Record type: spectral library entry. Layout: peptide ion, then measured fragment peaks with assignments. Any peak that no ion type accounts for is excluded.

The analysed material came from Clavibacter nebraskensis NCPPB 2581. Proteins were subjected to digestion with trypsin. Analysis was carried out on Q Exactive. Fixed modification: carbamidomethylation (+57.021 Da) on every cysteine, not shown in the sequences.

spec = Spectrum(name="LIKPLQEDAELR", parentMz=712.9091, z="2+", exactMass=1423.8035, msms={199.180: (10, "a2"), 288.203: (13, "y2"), 488.282: (18, "y4"), 535.775: (11, "y9²⁺"), 599.822: (105, "y10²⁺"), 732.341: (17, "y6"), 860.405: (39, "y7"), 1070.542: (1000, "y9")})
Reliability: 99%

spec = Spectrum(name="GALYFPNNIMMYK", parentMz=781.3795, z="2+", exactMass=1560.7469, msms={136.076: (20, "Imm-Y"), 242.150: (59, "b3"), 310.179: (13, "y2"), 326.146: (37, "PNN internal"), 377.218: (16, "a4"), 405.209: (14, "b4"), 439.233: (30, "PNNI internal"), 441.218: (16, "y3"), 505.743: (19, "y8²⁺"), 570.269: (40, "PNNIM internal"), 572.262: (40, "y4"), 799.382: (61, "y6"), 1010.475: (1000, "y8"), 1157.549: (517, "y9")})
Reliability: 99%

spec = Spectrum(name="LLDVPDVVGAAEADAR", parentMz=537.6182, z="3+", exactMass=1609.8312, msms={199.180: (13, "a2"), 213.087: (29, "PD internal"), 227.174: (16, "b2"), 246.155: (107, "y2"), 312.154: (32, "DVP internal"), 342.201: (45, "b3"), 411.221: (43, "VPDV internal"), 432.221: (49, "y4"), 561.265: (145, "y5"), 632.299: (138, "y6"), 653.351: (88, "b6"), 760.357: (1000, "y8"), 859.427: (80, "y9")})
Reliability: 99%